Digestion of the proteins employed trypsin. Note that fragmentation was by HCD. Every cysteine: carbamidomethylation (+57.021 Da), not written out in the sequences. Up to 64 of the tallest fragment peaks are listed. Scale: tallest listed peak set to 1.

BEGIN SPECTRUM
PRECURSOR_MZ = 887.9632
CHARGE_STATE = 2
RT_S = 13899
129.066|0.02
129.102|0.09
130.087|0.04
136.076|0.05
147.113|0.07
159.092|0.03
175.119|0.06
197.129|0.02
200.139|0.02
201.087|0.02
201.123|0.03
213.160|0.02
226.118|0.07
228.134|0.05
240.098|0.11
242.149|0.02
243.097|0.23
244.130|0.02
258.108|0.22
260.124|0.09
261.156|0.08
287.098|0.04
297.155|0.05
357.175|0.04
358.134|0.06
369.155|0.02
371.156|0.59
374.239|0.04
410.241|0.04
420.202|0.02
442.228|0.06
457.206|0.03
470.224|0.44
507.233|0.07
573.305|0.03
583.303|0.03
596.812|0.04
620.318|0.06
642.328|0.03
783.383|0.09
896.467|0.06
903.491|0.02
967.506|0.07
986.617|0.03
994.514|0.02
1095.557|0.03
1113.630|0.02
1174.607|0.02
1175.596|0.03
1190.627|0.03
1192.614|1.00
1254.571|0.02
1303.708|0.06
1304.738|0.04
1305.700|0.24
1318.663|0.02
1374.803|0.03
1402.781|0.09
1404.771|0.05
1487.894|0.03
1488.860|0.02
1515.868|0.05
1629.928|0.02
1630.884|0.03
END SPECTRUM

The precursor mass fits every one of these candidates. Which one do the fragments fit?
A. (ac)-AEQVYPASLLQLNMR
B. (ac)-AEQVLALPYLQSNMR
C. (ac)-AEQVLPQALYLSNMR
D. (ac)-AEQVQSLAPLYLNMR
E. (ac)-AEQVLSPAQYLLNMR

C - (ac)-AEQVLPQALYLSNMR.

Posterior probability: 0.99
Explained peaks: 136.076 (Y immonium); 175.119 (y1); 200.139 (internal QV-CO); 201.123 (internal LS); 213.160 (internal VL); 226.118 (internal PQ); 228.134 (internal QV); 240.098 (internal EQ-H2O); 243.097 (b2); 258.108 (internal EQ); 297.155 (internal PQA); 357.175 (internal EQV); 371.156 (b3); 410.241 (internal LPQA); 420.202 (y3); 442.228 (a4); 470.224 (b4); 507.233 (y4); 573.305 (internal PQALY); 583.303 (b5); 596.812 (y10++); 620.318 (y5); 783.383 (y6); 896.467 (y7); 967.506 (y8); 1095.557 (y9); 1174.607 (y10-H2O); 1175.596 (y10-NH3); 1192.614 (y10); 1305.700 (y11); 1404.771 (y12)